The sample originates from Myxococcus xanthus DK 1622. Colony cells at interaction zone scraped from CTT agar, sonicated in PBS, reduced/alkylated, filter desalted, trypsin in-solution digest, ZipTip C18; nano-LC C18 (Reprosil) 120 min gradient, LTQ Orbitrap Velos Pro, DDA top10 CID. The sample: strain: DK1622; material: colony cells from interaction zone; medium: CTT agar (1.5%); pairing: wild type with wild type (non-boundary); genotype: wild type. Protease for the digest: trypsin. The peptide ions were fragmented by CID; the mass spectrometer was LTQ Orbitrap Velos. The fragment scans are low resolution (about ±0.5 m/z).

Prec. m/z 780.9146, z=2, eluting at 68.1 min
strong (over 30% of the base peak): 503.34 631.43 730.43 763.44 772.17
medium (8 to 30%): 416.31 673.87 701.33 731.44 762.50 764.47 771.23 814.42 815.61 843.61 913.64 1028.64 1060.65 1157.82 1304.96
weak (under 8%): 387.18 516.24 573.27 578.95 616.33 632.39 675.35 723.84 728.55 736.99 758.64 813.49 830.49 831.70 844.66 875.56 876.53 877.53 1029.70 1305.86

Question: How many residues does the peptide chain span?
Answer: It contains 13 residues.

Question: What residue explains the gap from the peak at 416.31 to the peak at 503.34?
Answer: The spacing of 87.03 matches serine (S), whose residue mass is 87.03.

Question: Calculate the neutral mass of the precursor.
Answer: Applying (m/z − 1.00728) × 2 yields 1559.815 Da.

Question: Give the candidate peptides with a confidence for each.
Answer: QQFEGQIVQSLQR
Conf.: 99%

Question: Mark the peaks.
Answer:
mz,ion
416.31,y3
503.34,y4
631.43,y5
730.43,y6
843.61,y7
1028.64,y9
1157.82,y10
387.18,b3-NH3
516.24,b4-NH3
573.27,b5-NH3
701.33,b6-NH3
813.49,b7-H2O
814.42,b7-NH3
913.64,b8-NH3
772.17,precursor-H2O 2+
632.39,y5 isotope
731.44,y6 isotope
815.61,b7-NH3 isotope
844.66,y7 isotope
1029.70,y9 isotope

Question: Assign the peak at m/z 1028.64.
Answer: The m/z 1028.64 peak is y9, meaning the last 9 residues (GQIVQSLQR), charge 1+.

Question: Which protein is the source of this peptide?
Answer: Uncharacterized protein (MXAN_4180, Q1D4R8), residues 265 to 277.